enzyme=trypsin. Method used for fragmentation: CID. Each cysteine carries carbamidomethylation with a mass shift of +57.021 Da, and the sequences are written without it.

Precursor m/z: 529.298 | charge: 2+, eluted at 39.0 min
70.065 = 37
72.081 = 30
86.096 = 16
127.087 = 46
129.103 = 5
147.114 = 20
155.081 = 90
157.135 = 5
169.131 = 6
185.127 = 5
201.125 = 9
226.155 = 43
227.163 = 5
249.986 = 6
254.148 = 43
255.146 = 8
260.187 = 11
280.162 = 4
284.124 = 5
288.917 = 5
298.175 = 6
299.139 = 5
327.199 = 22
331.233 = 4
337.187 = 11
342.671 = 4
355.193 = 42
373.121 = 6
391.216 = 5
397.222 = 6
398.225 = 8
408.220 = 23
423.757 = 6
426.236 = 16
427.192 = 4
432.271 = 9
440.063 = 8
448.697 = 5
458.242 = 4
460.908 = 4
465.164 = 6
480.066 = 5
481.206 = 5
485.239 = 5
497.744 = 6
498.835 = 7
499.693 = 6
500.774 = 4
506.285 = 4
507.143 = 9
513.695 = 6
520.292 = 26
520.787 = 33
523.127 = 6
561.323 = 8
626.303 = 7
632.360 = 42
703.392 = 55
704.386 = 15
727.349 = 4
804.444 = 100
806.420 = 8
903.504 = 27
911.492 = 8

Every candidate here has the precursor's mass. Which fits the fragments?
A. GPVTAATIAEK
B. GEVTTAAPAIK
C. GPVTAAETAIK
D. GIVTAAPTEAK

Candidate C, GPVTAAETAIK.

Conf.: very strong
Interpreted peaks:
- immonium P, 70.065
- immonium V, 72.081
- immonium L/I, 86.096
- a2, 127.087
- y1-H2O, 129.103
- y1, 147.114
- b2, 155.081
- internal AI, 185.127
- internal VT, 201.125
- a3, 226.155
- b3, 254.148
- internal PVT-H2O, 280.162
- internal PVT, 298.175
- a4, 327.199
- y3, 331.233
- b4-H2O, 337.187
- b4, 355.193
- b5-H2O, 408.220
- b5, 426.236
- precursor-H2O²⁺, 520.292
- precursor-NH3²⁺, 520.787
- y5, 561.323
- b7, 626.303
- y6, 632.360
- y7, 703.392
- b8, 727.349
- y8, 804.444
- y9, 903.504
- b10, 911.492